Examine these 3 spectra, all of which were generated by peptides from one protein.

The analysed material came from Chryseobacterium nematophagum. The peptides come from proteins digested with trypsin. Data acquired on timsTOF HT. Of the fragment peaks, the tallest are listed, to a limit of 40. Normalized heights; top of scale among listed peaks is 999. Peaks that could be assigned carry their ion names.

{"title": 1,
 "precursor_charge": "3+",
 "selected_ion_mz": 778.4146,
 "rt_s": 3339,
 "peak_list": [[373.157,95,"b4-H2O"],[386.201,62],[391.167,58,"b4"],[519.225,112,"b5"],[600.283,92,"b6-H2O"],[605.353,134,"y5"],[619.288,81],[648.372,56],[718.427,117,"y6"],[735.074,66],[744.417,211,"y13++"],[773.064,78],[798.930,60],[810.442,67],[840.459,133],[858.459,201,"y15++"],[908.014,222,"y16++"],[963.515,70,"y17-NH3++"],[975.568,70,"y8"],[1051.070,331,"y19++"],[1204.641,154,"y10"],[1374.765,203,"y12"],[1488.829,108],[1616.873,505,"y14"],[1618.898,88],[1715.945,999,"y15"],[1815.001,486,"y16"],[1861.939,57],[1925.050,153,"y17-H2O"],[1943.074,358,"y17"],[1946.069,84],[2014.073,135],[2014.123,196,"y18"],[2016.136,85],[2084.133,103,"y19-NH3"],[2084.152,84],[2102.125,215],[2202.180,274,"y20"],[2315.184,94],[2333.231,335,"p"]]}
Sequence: MTSAQVVELGLNDEKIMSLVR, probability 99%

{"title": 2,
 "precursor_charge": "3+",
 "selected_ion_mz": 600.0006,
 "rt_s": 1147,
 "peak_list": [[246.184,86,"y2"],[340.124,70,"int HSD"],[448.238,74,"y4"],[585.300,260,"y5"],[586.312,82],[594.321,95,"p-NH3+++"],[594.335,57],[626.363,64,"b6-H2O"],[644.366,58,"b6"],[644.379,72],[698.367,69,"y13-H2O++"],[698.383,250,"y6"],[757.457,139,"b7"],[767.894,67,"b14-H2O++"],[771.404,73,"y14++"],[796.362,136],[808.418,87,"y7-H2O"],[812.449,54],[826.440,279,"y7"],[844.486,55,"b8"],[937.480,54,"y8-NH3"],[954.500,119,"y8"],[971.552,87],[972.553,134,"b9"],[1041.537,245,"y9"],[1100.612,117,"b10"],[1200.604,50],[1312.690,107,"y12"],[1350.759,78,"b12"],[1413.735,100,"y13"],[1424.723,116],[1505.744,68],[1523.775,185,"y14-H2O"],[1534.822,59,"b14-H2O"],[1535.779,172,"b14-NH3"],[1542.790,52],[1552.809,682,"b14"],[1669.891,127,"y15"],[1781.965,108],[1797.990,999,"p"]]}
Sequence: KKQTGTISQQLHSDVK, probability 99%

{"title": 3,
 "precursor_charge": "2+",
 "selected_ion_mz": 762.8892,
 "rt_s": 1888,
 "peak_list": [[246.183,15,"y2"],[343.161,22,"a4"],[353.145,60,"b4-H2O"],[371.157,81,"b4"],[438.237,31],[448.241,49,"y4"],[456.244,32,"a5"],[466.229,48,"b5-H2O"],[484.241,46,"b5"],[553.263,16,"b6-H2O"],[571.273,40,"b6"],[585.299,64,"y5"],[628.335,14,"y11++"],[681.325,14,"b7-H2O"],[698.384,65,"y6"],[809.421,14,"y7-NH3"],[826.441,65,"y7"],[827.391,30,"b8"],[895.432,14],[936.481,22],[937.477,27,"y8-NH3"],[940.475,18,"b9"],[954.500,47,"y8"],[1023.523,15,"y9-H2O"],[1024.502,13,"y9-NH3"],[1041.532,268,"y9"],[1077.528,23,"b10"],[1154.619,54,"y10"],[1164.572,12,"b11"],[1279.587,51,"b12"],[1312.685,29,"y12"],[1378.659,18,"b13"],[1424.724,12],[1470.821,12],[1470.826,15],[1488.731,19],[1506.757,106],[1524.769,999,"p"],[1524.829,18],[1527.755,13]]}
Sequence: [-17.0265]-QTGTISQQLHSDVK, probability 99%

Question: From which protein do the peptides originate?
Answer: Lipoprotein (D1632_13195, A0A3M7L8L6).

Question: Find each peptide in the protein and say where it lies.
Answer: MTSAQVVELGLNDEKIMSLVR (87-107), KKQTGTISQQLHSDVK (306-321), QTGTISQQLHSDVK (308-321).

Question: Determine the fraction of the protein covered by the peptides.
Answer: Together they cover 37 out of 344 residues (11%).